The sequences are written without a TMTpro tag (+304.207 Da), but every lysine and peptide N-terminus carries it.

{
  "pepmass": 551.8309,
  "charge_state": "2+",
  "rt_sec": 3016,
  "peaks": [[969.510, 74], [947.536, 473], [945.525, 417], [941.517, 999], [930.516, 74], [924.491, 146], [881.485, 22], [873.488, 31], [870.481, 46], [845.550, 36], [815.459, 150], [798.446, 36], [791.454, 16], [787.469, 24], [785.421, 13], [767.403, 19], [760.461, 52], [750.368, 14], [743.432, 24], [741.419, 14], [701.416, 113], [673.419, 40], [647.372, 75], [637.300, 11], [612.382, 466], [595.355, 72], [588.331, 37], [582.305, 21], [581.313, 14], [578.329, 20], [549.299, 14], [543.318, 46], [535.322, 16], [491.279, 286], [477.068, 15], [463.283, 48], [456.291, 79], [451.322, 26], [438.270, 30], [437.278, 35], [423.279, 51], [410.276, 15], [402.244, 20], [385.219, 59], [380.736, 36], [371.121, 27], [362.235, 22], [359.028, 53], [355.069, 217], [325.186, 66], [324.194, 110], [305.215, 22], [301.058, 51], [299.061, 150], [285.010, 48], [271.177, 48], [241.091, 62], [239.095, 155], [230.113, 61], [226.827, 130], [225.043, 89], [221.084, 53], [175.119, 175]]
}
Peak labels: 175.119 -> y1 +R, 402.244 -> y3 +NL, 612.382 -> y5 +PL, 741.419 -> y6 +E, 362.235 -> b1 +G, 491.279 -> b2 +E, 588.331 -> b3 +P, 701.416 -> b4 +L, 815.459 -> b5 +N, 271.177 -> y2-NH3, 385.219 -> y3-NH3, 595.355 -> y5-NH3, 463.283 -> a2, 673.419 -> a4, 543.318 -> parent-NH3^2+, 325.186 -> internal PLN, 438.270 -> internal PLNL, 305.215 -> tag ion
Top hit: GEPLNLR (98%)
PTMs: only the fixed ones | Theoretical neutral mass: 1101.6467 Da | Precursor error: +0.5 ppm | Backbone bonds with an ion: 6 of 6 | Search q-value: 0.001 | Precursor neutral mass: 1101.647 Da | Order not fixed by the main ion series: none

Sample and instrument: enzyme=trypsin. The experiment used Orbitrap Fusion Lumos as its mass spectrometer.